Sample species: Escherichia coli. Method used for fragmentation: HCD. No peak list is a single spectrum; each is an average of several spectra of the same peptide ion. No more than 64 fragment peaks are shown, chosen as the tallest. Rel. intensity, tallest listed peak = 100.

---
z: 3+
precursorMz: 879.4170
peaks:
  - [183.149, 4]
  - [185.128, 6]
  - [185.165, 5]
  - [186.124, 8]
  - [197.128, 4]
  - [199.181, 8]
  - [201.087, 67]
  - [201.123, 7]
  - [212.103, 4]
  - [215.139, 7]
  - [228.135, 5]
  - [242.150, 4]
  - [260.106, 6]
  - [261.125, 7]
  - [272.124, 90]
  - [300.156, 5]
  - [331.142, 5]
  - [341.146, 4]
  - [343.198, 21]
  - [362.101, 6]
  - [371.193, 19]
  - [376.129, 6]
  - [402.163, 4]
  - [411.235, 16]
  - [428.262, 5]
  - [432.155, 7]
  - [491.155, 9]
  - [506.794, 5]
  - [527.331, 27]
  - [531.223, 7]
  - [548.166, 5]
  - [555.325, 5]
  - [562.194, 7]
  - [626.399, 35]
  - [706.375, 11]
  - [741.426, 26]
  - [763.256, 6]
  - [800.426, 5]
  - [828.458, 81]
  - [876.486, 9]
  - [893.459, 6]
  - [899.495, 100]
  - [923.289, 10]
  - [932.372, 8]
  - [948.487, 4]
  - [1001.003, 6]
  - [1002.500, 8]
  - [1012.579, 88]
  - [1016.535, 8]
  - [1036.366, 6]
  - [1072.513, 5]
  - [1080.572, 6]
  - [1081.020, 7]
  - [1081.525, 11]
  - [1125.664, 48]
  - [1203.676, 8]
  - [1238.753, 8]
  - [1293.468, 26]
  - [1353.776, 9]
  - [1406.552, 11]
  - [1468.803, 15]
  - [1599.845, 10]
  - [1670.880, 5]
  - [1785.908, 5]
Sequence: AEAVC[Carbamidomethyl]SQDAMDDIILASDVVMVARG
Assignment confidence: fairly high
Modifications: carbamidomethylation on C5
Molecular formula: C108H182N30O40S3
Monoisotopic mass: 2635.2292 Da
From protein: Pyruvate kinase II (pykA, P21599)
Taxon: Escherichia coli
Order taken from the database: A1-E2, S6-A9, M10-D12, I14-G25
Assignments: {"b2+": 201.087, "b3+": 272.124, "EAV internal": 300.156, "AVC[Carbamidomethyl] internal": 331.142, "a4+": 343.198, "MDD internal": 362.101, "b4+": 371.193, "C[Carbamidomethyl]SQ internal": 376.129, "SQDA internal": 402.163, "C[Carbamidomethyl]SQD internal": 491.155, "b5+": 531.223, "b9+": 932.372, "b12+": 1293.468, "b13+": 1406.552}